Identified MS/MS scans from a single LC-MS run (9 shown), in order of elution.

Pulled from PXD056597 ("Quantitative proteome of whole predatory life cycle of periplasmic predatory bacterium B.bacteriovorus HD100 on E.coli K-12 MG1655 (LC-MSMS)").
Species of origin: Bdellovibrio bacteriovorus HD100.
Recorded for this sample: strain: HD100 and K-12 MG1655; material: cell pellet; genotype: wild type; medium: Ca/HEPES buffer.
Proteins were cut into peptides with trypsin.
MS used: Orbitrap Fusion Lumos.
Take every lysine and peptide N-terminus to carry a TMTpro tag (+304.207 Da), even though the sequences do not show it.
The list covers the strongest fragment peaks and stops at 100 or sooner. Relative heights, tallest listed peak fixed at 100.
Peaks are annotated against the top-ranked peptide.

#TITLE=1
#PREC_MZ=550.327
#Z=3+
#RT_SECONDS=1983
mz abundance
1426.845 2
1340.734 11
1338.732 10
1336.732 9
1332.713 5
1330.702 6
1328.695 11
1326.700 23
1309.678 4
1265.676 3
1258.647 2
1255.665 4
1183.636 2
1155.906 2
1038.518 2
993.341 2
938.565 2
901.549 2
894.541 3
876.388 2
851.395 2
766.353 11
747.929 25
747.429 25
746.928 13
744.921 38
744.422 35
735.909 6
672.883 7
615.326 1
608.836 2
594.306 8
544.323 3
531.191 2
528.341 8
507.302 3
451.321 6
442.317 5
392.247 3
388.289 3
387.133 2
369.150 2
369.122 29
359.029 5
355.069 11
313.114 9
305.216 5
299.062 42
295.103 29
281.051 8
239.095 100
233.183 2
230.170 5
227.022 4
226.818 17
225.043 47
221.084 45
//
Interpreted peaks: 305.216 (tag ion); 392.247 (b1); 442.317 (y2++); 451.321 (y1); 528.341 (y4++); 544.323 (p-H2O+++); 594.306 (b3); 766.353 (b5)
Best hit: SSDGDKK (prob. 0.90)
Matched intensity: 7%
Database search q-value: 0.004
Observed mass: 1647.959 Da

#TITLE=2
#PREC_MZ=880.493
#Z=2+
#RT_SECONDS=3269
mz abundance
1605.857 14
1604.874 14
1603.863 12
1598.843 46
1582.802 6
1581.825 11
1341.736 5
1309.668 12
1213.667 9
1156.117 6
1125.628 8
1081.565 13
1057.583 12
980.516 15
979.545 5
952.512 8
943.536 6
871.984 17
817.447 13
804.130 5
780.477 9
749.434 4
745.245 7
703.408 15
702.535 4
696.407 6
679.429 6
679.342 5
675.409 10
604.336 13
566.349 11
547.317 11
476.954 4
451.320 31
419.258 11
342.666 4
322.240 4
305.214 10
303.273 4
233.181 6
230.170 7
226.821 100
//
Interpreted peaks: 305.214 (tag ion); 419.258 (b1); 451.320 (y1); 547.317 (b2); 566.349 (y2); 604.336 (b3); 675.409 (a4); 679.429 (y3); 703.408 (b4); 780.477 (y4); 817.447 (b5); 871.984 (p-NH3++); 943.536 (y5); 952.512 (a6); 980.516 (b6); 1057.583 (y6); 1081.565 (b7); 1213.667 (y8); 1309.668 (b9); 1341.736 (y9)
Best hit: NQGVNYTLDK (prob. 0.99)
Matched intensity: 46%
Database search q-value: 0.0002
Observed mass: 1758.971 Da

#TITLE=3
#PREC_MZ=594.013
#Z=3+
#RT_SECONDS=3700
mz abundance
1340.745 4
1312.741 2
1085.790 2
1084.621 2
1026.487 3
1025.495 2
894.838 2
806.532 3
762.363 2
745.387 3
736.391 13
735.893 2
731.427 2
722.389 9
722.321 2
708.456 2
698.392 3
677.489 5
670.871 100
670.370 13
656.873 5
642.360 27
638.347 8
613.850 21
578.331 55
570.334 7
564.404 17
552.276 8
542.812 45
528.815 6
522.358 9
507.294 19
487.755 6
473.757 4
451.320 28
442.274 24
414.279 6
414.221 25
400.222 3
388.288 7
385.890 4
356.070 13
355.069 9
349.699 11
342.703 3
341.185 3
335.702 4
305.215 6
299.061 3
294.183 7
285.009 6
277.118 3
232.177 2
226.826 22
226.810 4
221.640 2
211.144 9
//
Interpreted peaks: 221.640 (b1++); 305.215 (tag ion); 341.185 (b3-NH3++); 349.699 (b3++); 414.221 (b4++); 414.279 (a1); 442.274 (b1); 451.320 (y1); 487.755 (b5++); 552.276 (b6++); 564.404 (y2); 570.334 (b2); 677.489 (y3); 698.392 (b3); 806.532 (y4)
Best hit: HQQEFEILK (prob. 0.99)
Matched intensity: 25%
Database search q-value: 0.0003
Observed mass: 1779.017 Da

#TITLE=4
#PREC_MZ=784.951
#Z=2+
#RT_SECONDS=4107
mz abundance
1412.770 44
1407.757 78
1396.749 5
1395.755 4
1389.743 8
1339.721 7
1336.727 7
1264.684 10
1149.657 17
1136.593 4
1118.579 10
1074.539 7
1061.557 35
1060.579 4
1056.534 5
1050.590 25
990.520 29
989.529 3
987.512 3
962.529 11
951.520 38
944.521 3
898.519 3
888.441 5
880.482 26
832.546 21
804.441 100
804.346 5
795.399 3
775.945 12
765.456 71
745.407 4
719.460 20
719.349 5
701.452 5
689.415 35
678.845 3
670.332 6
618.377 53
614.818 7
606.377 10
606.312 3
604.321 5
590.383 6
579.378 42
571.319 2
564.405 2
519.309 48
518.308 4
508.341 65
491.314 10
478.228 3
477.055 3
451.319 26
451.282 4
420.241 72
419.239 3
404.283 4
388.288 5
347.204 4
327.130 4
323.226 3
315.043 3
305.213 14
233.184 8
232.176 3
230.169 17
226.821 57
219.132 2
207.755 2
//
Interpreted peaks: 305.213 (tag ion); 420.241 (b1); 451.319 (y1); 491.314 (a2); 508.341 (y2); 519.309 (b2); 579.378 (y3); 590.383 (a3); 618.377 (b3); 689.415 (b4); 765.456 (y4); 775.945 (p-H2O++); 804.441 (b5); 880.482 (y5); 951.520 (y6); 962.529 (a6); 990.520 (b6); 1050.590 (y7); 1061.557 (b7); 1118.579 (b8); 1149.657 (y8)
Best hit: DVVADWAGK (prob. 0.99)
Matched intensity: 63%
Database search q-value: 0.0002
Observed mass: 1567.887 Da

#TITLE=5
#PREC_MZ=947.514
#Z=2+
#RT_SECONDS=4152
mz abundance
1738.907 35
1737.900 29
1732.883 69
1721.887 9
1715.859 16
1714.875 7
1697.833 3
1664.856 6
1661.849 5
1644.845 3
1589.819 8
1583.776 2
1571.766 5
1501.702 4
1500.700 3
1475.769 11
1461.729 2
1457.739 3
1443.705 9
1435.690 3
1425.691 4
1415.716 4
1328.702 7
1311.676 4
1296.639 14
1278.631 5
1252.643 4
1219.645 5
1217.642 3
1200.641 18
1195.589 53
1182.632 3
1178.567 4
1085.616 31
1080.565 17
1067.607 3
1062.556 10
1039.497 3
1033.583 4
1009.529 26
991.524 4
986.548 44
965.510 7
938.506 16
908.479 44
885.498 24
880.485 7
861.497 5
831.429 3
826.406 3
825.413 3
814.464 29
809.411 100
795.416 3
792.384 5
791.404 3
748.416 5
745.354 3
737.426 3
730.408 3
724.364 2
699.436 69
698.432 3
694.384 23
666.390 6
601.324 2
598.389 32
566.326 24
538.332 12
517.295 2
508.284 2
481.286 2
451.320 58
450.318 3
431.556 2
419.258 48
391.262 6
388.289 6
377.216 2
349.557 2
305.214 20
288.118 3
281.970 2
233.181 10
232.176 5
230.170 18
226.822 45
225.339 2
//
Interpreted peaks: 288.118 (internal TAD); 305.214 (tag ion); 391.262 (a1); 419.258 (b1); 451.320 (y1); 538.332 (a2); 566.326 (b2); 598.389 (y2); 666.390 (a3); 694.384 (b3); 699.436 (y3); 791.404 (b4-H2O); 792.384 (b4-NH3); 809.411 (b4); 814.464 (y4); 880.485 (a5); 885.498 (y5); 908.479 (b5); 938.506 (p-H2O++); 986.548 (y6); 991.524 (b6-H2O); 1009.529 (b6); 1062.556 (b7-H2O); 1067.607 (y7-H2O); 1080.565 (b7); 1085.616 (y7); 1178.567 (b8-NH3); 1182.632 (y8-H2O); 1195.589 (b8); 1200.641 (y8); 1278.631 (b9-H2O); 1296.639 (b9); 1311.676 (y9-NH3); 1328.702 (y9); 1415.716 (a10); 1425.691 (b10-H2O); 1443.705 (b10); 1475.769 (y10)
Best hit: NFQDVTADTFK (prob. 0.99)
Matched intensity: 68%
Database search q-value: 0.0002
Observed mass: 1893.013 Da

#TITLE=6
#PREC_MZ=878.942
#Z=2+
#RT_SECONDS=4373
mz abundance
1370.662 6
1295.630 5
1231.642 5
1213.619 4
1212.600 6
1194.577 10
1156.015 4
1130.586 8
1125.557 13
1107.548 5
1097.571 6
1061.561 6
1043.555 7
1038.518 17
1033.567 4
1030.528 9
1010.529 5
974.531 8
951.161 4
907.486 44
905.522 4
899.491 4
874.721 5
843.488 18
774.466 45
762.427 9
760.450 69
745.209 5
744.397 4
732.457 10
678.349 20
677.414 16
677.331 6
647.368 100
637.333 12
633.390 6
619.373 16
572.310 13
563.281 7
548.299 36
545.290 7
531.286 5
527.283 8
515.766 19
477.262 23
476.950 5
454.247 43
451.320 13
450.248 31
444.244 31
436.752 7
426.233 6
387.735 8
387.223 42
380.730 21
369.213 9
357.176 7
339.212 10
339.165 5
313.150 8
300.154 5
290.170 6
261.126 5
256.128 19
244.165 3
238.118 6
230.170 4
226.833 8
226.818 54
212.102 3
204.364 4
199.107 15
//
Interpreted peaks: 199.107 (internal PT); 238.118 (internal TGP-H2O); 256.128 (internal TGP); 261.126 (internal IM[+15.9949]); 290.170 (y3); 313.150 (internal GPTG); 357.176 (internal TGPT); 369.213 (y4-H2O); 387.223 (y4); 426.233 (y5-H2O); 444.244 (y5); 477.262 (b2); 527.283 (y6-H2O); 545.290 (y6); 548.299 (b3); 619.373 (a4); 647.368 (b4); 732.457 (a5); 760.450 (b5); 843.488 (b6-CH4SO); 907.486 (b6); 974.531 (b7-CH4SO); 1010.529 (a7); 1038.518 (b7); 1061.561 (b8-CH4SO); 1107.548 (b8-H2O); 1125.557 (b8); 1194.577 (b9-H2O); 1212.600 (b9); 1295.630 (b10-H2O); 1370.662 (b11)
Best hit: GDAVIM[+15.9949]MSSTGPTGI (prob. 0.99)
Matched intensity: 56%
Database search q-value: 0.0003
Observed mass: 1755.869 Da
Further peaks fit a co-eluting peptide: TVQEHMIETLQNMPPEK (3+), giving 451.320 (y1); 633.390 (b3); 677.414 (y3); 762.427 (b4); 774.466 (y4); 899.491 (b5); 1030.528 (b6)

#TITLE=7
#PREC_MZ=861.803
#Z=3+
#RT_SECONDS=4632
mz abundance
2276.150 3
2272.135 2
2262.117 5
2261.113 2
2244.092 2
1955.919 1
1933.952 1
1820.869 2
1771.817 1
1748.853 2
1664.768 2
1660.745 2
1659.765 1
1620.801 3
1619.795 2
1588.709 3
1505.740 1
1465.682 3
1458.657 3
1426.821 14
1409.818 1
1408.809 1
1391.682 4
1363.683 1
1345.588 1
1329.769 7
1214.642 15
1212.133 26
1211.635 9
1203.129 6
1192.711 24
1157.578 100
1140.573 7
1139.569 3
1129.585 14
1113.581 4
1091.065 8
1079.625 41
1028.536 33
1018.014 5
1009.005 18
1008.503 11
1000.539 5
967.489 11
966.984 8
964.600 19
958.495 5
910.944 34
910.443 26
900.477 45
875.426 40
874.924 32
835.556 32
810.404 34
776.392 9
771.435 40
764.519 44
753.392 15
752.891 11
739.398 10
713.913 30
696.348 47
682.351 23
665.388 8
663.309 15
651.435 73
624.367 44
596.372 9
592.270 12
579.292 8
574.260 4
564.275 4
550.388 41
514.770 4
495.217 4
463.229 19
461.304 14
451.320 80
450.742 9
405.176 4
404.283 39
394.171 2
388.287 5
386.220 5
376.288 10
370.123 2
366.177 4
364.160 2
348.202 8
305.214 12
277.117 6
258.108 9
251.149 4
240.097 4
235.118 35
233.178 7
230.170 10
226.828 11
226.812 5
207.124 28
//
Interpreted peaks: 207.124 (internal PH-CO); 235.118 (internal PH); 240.097 (internal EQ-H2O); 251.149 (internal HL); 258.108 (internal EQ); 277.117 (internal FE); 305.214 (tag ion); 348.202 (internal PHL); 364.160 (internal EPH); 366.177 (internal HLD); 376.288 (a1); 404.283 (b1); 405.176 (internal FEQ); 451.320 (y1); 461.304 (b2); 463.229 (internal PHLD); 495.217 (internal HLDE); 550.388 (y2); 592.270 (internal PHLDE); 596.372 (a3); 624.367 (b3); 651.435 (y3); 663.309 (internal PHLDEA); 665.388 (y9++); 696.348 (b9++); 713.913 (y10++); 752.891 (b10++); 753.392 (b10++ isotope); 764.519 (y4); 771.435 (b4); 810.404 (b11++); 835.556 (y5); 874.924 (b12++); 875.426 (b12++ isotope); 900.477 (b5); 910.443 (b13++); 910.944 (b13++ isotope); 964.600 (y6); 966.984 (b14++); 967.489 (b14++ isotope); 1000.539 (a6); 1008.503 (b15-H2O++); 1009.005 (b15-NH3++); 1028.536 (b6); 1079.625 (y7); 1129.585 (a7); 1139.569 (b7-H2O); 1157.578 (b7); 1192.711 (y8); 1329.769 (y9); 1391.682 (b9); 1408.809 (y10-H2O); 1409.818 (y10-H2O isotope); 1426.821 (y10); 1619.795 (b11); 1620.801 (b11 isotope); 1748.853 (b12)
Best hit: VGYFEQEPHLDEALTVK (prob. 0.99)
Matched intensity: 84%
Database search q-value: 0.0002
Observed mass: 2582.387 Da

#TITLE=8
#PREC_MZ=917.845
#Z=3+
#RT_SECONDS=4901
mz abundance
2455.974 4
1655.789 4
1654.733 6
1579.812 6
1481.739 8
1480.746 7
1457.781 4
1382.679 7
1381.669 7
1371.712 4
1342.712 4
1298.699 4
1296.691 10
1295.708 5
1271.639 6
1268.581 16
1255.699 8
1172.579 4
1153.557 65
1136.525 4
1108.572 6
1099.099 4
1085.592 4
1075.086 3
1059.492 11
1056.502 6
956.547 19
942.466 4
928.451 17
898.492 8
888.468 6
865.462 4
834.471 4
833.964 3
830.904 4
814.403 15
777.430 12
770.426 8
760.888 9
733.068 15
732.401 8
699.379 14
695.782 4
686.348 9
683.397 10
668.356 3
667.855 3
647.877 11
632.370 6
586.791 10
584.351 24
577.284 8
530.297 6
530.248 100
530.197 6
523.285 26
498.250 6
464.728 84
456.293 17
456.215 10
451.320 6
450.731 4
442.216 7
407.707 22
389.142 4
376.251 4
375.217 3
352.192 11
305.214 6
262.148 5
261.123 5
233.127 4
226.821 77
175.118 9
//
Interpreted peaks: 175.118 (y1); 262.148 (y2); 305.214 (tag ion); 632.370 (y6); 647.877 (b6++); 683.397 (b7++); 777.430 (b9++); 833.964 (b10++); 834.471 (b10++ isotope); 898.492 (b11++); 956.547 (y9); 1085.592 (y10); 1255.699 (y12); 1457.781 (y14)
Best hit: EKEALDAMGIEPNIGLISSR (prob. 0.90)
Matched intensity: 12%
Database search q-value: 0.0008
Observed mass: 2750.513 Da
Further peaks fit a co-eluting peptide: AM[+15.9949]YQNMLVVIDPNQDDQPALR (3+), giving 456.293 (y4); 523.285 (b2); 584.351 (y5); 686.348 (b3); 699.379 (y6); 814.403 (b4); 928.451 (b5); 942.466 (y8); 1056.502 (y9); 1059.492 (b6); 1153.557 (y10); 1172.579 (b7); 1268.581 (y11); 1271.639 (b8); 1381.669 (y12); 1579.812 (y14)

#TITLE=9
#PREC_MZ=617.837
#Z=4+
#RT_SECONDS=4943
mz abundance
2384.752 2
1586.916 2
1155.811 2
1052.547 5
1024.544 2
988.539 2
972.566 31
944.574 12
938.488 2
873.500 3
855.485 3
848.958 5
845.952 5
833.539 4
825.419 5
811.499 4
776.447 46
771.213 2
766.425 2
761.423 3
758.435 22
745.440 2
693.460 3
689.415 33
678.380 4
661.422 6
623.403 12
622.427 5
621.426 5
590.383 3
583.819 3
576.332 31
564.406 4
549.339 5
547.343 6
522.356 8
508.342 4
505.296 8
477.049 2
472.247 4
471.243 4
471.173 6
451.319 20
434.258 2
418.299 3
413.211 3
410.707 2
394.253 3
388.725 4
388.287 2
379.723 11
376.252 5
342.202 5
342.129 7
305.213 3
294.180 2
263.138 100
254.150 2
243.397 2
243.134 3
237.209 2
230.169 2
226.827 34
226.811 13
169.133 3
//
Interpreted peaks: 305.213 (tag ion); 418.299 (b1); 451.319 (y1); 522.356 (y2); 549.339 (b2); 623.403 (y3); 678.380 (b3); 761.423 (b4-CH4SO); 825.419 (b4); 833.539 (y5); 944.574 (y6-H2O); 988.539 (b6-CH4SO); 1024.544 (a6); 1052.547 (b6)
Best hit: IMEM[+15.9949]LNIPEDEPITAK (prob. 0.90)
Matched intensity: 16%
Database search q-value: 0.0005
Observed mass: 2467.319 Da